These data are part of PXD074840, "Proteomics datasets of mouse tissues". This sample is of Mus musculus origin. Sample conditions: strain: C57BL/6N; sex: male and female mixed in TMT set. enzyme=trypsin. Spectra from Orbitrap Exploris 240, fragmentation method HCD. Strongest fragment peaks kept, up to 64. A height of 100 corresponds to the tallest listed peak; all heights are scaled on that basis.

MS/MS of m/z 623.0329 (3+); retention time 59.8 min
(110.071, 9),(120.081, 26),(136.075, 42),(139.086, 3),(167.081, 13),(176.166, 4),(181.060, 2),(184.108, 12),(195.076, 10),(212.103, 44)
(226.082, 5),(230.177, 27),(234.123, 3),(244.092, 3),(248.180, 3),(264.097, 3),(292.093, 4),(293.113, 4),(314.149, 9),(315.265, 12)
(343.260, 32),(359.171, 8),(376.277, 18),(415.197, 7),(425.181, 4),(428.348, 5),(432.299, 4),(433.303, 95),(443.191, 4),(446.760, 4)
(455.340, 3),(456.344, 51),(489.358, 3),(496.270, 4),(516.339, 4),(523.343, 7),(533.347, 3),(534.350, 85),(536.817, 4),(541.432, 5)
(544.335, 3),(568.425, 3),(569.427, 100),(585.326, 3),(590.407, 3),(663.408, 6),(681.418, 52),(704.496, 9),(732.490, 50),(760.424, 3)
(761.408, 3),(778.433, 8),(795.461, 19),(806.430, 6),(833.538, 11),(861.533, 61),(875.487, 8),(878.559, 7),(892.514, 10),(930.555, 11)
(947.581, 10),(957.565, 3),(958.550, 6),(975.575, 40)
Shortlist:
1. [+229.1629]-IILYENPNFTGK[+229.1629] (probable)
Mods: a TMT 6/10/11-plex tag on the N-terminus and a TMT 6/10/11-plex tag on K12 | Chemical formula: C82[13C]8H141N17[15N]2O23 | Calculated mass: 1866.0657 Da | Share of listed intensity explained: 83% | Taxon: Mus musculus | Residues the ladder does not order: none
Peak identities:
  120.081 immonium F
  136.075 immonium Y
  184.108 internal-NP-28
  212.103 internal-NP
  226.082 internal-EN-18
  244.092 internal-EN
  293.113 internal-YE
  315.265 a1
  343.260 b1
  359.171 internal-PNF
  376.277 y1
  428.348 a2
  433.303 y2
  446.760 y6^2
  456.344 b2
  516.339 y3-18
  534.350 y3
  541.432 a3
  569.427 b3
  663.408 y4-18
  681.418 y4
  704.496 a4
  732.490 b4
  778.433 y5-17
  795.461 y5
  833.538 a5
  861.533 b5
  875.487 y6-17
  892.514 y6
  947.581 a6
  957.565 b6-18
  958.550 b6-17
  975.575 b6